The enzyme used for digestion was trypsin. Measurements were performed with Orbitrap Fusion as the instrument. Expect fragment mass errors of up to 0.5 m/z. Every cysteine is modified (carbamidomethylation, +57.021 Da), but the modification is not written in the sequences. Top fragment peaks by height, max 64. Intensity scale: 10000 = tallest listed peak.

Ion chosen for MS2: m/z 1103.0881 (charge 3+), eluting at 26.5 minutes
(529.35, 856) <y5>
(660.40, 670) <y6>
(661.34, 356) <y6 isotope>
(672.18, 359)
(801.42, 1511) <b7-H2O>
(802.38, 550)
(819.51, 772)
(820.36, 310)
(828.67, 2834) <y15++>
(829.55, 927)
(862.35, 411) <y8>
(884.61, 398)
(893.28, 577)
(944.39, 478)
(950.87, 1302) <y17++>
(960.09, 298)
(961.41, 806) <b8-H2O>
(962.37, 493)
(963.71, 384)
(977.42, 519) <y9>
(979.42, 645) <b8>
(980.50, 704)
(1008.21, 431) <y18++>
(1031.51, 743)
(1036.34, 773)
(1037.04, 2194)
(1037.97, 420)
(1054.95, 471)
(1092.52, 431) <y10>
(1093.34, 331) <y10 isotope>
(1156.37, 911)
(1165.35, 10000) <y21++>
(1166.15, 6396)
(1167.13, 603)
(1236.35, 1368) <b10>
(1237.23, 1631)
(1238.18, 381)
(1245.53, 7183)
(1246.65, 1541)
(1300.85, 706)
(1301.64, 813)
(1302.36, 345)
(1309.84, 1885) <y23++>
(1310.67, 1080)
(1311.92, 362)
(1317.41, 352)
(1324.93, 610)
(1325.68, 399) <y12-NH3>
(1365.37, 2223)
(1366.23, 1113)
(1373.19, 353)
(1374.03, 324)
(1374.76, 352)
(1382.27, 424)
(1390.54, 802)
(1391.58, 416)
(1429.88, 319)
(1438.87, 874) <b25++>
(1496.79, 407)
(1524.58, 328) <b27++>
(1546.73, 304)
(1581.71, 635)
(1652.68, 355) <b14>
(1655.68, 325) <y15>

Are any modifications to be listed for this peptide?
No, none.

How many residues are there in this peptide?
Residue count: 29.

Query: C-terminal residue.
Lysine, symbol K.

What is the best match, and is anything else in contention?
ESSEEQECPCGDDEPESHIDDSDMPDGLK
Posterior probability: 0.99

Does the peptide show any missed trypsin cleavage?
There are none.

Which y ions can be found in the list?
y5, y6, y8, y9, y10, y15, y17, y18, y21 and y23.

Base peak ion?
The ion y21++ accounts for m/z 1165.35: the last 21 residues (PCGDDEPESHIDDSDMPDGLK), charge 2+.